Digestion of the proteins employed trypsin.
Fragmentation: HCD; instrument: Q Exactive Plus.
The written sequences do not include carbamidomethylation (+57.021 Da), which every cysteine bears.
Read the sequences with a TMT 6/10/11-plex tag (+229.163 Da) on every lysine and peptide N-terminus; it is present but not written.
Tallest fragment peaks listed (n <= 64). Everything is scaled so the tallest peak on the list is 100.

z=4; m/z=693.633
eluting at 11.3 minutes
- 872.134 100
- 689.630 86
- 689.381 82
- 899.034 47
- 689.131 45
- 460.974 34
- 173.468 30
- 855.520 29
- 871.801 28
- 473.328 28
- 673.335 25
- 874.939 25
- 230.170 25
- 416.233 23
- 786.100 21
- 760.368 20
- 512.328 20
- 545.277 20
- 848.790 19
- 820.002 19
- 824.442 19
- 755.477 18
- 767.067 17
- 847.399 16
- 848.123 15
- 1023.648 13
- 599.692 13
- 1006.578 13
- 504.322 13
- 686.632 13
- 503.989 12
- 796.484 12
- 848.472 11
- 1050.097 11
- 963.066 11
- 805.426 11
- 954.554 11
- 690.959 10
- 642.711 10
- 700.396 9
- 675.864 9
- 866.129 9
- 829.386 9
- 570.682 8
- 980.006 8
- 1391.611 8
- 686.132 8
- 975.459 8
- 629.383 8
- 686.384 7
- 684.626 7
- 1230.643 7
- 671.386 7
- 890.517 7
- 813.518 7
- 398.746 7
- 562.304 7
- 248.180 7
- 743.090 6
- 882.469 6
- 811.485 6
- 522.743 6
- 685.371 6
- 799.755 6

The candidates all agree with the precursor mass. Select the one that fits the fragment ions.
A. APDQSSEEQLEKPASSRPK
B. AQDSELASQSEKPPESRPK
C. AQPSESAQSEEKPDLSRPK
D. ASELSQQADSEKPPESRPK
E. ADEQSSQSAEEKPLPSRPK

E fits best.

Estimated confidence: 99%
Labelled peaks:
| m/z | ion |
|---|---|
| 230.170 | intact tag |
| 398.746 | y5-NH3^2 |
| 416.233 | b2 |
| 460.974 | y8^3 |
| 473.328 | y2 |
| 503.989 | y9^3 |
| 504.322 | y9^3 isotope |
| 512.328 | y7^2 |
| 545.277 | b3 |
| 570.682 | y11^3 |
| 599.692 | y12^3 |
| 671.386 | y14^3 |
| 673.335 | b4 |
| 689.131 | precursor-H2O^4 |
| 689.381 | precursor-NH3^4 |
| 689.630 | precursor-NH3^4 isotope |
| 690.959 | y8^2 |
| 700.396 | y15^3 |
| 743.090 | y16^3 |
| 755.477 | y9^2 |
| 760.368 | b5 |
| 767.067 | b17^3 |
| 786.100 | y17^3 |
| 796.484 | y5-NH3 |
| 811.485 | y10-NH3^2 |
| 813.518 | y5 |
| 820.002 | y10^2 |
| 824.442 | y18^3 |
| 829.386 | b6-H2O |
| 847.399 | b6 |
| 855.520 | y11^2 |
| 874.939 | b12^2 |
| 890.517 | y12-NH3^2 |
| 899.034 | y12^2 |
| 954.554 | y13-NH3^2 |
| 963.066 | y13^2 |
| 975.459 | b7 |
| 980.006 | b14^2 |
| 1006.578 | y14^2 |
| 1023.648 | y7 |
| 1050.097 | y15^2 |
| 1391.611 | b11 |